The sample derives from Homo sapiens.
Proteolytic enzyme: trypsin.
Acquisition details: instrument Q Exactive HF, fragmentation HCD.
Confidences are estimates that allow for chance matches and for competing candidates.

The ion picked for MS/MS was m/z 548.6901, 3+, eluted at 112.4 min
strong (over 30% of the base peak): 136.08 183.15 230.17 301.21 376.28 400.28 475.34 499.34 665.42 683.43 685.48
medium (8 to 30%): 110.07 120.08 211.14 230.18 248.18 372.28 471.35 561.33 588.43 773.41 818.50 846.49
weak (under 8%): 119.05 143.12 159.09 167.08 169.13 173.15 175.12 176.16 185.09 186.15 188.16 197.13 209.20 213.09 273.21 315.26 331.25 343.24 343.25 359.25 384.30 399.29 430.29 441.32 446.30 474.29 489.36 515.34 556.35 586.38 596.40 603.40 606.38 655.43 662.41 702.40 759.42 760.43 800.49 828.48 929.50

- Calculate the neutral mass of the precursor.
  The m/z less the proton mass (1.00728), all multiplied by 3, is 1643.048 Da.

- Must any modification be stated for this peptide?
  Yes. On the peptide: a TMT 6/10/11-plex tag on the N-terminus and a TMT 6/10/11-plex tag on K11.

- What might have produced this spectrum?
  (tmt)-AVVPSYIPLVK(tmt)
Confidence in the match: firm, 99%
Other candidates: none

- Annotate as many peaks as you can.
  136.08 = imm Y; 167.08 = int PS-H2O; 169.13 = int VP-CO; 183.15 = int IP-CO; 185.09 = int PS; 197.13 = int VP; 211.14 = int IP; 230.17 = intact tag; 273.21 = a1+; 301.21 = b1+; 343.24 = y4++; 359.25 = y1-NH3+; 372.28 = a2+; 376.28 = y1+; 400.28 = b2+; 471.35 = a3+; 475.34 = y2+; 499.34 = b3+; 588.43 = y3+; 596.40 = b4+; 655.43 = a5+; 665.42 = b5-H2O+; 683.43 = b5+; 685.48 = y4+; 818.50 = a6+; 828.48 = b6-H2O+; 846.49 = b6+

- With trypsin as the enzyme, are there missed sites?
  Zero missed sites.

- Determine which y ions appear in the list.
  y1, y2, y3 and y4.

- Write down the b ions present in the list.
  b1, b2, b3, b4, b5 and b6.